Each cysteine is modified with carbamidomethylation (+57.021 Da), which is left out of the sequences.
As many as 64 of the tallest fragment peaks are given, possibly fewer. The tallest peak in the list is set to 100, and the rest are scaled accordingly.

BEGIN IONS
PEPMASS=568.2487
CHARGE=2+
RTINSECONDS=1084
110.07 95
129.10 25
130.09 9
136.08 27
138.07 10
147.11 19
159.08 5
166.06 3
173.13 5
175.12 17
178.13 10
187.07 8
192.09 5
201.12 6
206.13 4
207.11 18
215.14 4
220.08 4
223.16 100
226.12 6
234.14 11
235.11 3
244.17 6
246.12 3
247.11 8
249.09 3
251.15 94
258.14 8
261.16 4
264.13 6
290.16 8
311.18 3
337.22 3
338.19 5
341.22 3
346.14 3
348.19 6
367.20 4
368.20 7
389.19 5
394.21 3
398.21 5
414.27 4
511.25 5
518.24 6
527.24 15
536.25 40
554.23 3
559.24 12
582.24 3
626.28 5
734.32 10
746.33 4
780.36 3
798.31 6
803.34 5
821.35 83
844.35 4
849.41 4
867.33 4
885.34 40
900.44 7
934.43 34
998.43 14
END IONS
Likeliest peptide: HLSSEEM[Oxidation]MR
ID confidence: 50%
Also possible: HLSSEEMM[Oxidation]R (45%)
Same sequence; the site is what is uncertain.
Observed mass: 1134.483 Da
Fragment annotation (top candidate):
immonium H: 110.07
internal LS-CO: 173.13
y(1)+: 175.12
internal LS: 201.12
a(2)+: 223.16
b(2)+: 251.15
b(3)+: 338.19
y(3)-CH4SO+: 389.19
y(4)-CH4SO+: 518.24
b(5)-H2O+: 536.25
parent-H2O++: 559.24
y(4)+: 582.24
y(6)-CH4SO+: 734.32
y(6)+: 798.31
y(7)-CH4SO+: 821.35
y(7)-H2O+: 867.33
y(7)+: 885.34
y(8)-CH4SO+: 934.43
y(8)+: 998.43

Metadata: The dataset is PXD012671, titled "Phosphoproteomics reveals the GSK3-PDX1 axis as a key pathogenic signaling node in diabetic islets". The study covers Homo sapiens and Mus musculus. The sample: material: pancreatic islets. Digestion protease: trypsin. The fragmentation method was HCD, and the measurements were made on Q Exactive.